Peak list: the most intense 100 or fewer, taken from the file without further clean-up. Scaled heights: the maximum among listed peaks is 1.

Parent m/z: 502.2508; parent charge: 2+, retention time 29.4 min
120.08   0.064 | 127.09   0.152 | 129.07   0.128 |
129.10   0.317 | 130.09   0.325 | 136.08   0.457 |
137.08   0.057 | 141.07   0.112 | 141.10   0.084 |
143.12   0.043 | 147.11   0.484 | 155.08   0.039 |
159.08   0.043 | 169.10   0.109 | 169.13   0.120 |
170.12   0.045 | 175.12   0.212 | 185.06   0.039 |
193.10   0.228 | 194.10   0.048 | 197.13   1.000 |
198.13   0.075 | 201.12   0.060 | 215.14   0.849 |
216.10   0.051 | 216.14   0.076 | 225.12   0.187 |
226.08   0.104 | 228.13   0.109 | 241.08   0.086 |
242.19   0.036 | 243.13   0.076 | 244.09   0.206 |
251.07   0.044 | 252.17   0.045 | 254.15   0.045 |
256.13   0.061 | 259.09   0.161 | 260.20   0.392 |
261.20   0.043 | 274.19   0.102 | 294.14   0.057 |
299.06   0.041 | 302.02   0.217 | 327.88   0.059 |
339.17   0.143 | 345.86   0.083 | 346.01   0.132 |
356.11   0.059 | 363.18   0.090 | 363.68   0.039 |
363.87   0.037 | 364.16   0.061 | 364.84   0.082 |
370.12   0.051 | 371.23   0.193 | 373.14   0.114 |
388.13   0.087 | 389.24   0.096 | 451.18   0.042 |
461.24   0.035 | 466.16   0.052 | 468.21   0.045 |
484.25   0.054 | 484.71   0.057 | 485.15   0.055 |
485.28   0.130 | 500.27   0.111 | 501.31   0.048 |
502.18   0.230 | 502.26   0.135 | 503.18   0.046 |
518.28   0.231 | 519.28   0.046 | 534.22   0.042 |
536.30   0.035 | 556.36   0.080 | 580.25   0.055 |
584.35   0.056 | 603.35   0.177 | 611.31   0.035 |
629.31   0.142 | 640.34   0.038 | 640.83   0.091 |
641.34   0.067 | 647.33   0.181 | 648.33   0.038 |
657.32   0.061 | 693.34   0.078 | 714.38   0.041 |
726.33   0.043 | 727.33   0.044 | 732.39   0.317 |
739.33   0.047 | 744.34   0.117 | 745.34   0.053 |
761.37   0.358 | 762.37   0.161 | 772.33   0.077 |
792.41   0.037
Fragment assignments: y1-H2O at 129.10, y1-NH3 at 130.09, y1 at 147.11, a2 at 215.14, a2 iso1 at 216.14, b2-H2O at 225.12, y2-H2O at 242.19, b2 at 243.13, y2 at 260.20, y2 iso1 at 261.20, b3-H2O at 339.17, EEE-H2O internal at 370.12, y3-H2O at 371.23, NEE internal at 373.14, EEE internal at 388.13, y3 at 389.24, b4-H2O at 468.21, y4-H2O at 500.27, NEEE internal at 502.18, NEEE internal iso1 at 503.18, y4 at 518.28, y4 iso1 at 519.28, y5-H2O at 629.31, y5 at 647.33, y5 iso1 at 648.33, y6-NH3 at 744.34, y6-NH3 iso1 at 745.34, y6 at 761.37, y6 iso1 at 762.37
Peptide call: ELNEEEIK
Estimated probability: 0.99
Modified residues: none
Formula: C42H70N10O18
Calculated monoisotopic mass: 1002.4870 Da
Precursor mass error: +0.1 ppm
Intensity explained: 42%
Bonds covered: 6 of 7
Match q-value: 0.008
Protein: 3-hydroxyacyl-CoA dehydrogenase (GCM10007049_11080, A0A918PRJ7)
Protein positions: 40-47
Measured neutral mass: 1002.487 Da
Order not shown by the fragments: E1-L2

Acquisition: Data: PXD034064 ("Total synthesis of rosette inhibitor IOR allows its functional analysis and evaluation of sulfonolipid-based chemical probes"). The protein sample was treated with trypsin for digestion.